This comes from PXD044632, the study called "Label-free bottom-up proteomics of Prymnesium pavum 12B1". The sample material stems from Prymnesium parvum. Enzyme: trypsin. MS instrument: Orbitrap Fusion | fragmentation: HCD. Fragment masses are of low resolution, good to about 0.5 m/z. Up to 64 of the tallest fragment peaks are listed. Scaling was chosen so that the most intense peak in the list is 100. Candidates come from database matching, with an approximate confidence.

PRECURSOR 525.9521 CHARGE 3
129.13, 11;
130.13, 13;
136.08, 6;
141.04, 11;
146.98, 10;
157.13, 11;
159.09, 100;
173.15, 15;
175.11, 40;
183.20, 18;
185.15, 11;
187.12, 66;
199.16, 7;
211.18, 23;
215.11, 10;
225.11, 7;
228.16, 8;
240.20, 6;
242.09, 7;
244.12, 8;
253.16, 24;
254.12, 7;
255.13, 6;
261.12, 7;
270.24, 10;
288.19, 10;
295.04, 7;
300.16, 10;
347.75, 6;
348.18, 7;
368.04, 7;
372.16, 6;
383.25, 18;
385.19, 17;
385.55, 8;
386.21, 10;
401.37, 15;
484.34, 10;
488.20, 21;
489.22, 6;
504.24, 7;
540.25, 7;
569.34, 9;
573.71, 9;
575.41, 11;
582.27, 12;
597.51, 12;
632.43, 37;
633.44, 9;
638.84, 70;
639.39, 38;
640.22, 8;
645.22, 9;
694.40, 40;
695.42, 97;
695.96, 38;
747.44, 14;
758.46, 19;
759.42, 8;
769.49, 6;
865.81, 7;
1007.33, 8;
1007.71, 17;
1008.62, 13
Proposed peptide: DALLRPYDGSSLLR 0.99
Elemental formula: C69H114N20O22 | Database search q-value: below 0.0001 | Protein: Sulfatase N-terminal domain-containing protein (AB1Y20_017051, A0AB34IBI5) | Position in protein: 338-351
Interpreted peaks: [(136.08, "Imm-Y"), (157.13, "y1-H2O"), (159.09, "a2"), (175.11, "y1"), (187.12, "b2"), (270.24, "y2-H2O"), (288.19, "y2 or y5++"), (300.16, "b3"), (401.37, "y3"), (504.24, "y9++"), (569.34, "b5"), (575.41, "y5"), (582.27, "y10++"), (632.43, "y6"), (633.44, "y6 isotope"), (638.84, "y11++"), (645.22, "b12++"), (695.42, "y12++"), (747.44, "y7")]